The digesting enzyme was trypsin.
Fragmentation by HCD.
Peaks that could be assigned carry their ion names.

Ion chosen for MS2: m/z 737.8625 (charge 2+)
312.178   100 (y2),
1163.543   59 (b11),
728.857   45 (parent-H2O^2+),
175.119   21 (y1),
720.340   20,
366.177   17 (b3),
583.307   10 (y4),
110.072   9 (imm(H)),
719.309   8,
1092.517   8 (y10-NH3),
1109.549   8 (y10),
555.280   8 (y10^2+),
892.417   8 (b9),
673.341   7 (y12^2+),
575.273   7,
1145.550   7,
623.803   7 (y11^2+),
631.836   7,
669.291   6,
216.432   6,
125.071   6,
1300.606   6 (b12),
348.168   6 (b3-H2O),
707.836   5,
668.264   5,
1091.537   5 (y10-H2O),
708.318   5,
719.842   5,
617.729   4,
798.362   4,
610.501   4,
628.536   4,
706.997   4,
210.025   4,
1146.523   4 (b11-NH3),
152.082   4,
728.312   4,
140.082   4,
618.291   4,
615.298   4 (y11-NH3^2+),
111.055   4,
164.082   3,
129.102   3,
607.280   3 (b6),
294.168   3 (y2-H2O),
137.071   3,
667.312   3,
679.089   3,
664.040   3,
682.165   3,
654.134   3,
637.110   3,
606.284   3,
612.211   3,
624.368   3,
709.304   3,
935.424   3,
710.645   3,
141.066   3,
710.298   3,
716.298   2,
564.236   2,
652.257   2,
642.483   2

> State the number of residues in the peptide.
13 residues.

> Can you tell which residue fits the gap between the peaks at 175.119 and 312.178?
The gap comes to 137.059. The residue that fits is histidine (H), residue mass 137.059.

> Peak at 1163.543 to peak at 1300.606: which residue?
The spacing of 137.063 matches histidine (H), whose residue mass is 137.059.

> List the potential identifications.
EVHPGSVADRDHR
P(correct): 99%